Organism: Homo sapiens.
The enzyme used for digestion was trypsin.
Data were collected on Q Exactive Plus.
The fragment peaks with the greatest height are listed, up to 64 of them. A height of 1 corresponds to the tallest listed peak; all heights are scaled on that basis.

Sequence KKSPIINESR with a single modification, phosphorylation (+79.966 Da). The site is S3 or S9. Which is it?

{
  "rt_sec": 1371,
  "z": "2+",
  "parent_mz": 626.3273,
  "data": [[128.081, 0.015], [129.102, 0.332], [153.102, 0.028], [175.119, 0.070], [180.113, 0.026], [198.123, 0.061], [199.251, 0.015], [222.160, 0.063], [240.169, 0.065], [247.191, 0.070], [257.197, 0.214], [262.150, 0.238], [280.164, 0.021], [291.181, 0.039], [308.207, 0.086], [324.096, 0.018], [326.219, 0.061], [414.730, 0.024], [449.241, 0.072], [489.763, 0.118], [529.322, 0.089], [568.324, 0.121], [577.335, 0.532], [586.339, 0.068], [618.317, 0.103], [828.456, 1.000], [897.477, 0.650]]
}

S3 carries the modification: KKS[Phospho]PIINESR. Judged by y2 at 262.150, y5 at 618.317 and y7 at 828.456, the fit is to S3 and not to S9.

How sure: confident
Annotation:
175.119	y1
240.169	b2-17
257.197	b2
262.150	y2
326.219	b3-98
414.730	y7^2
449.241	y8-98^2
577.335	prec-98^2
618.317	y5
828.456	y7
897.477	y8-98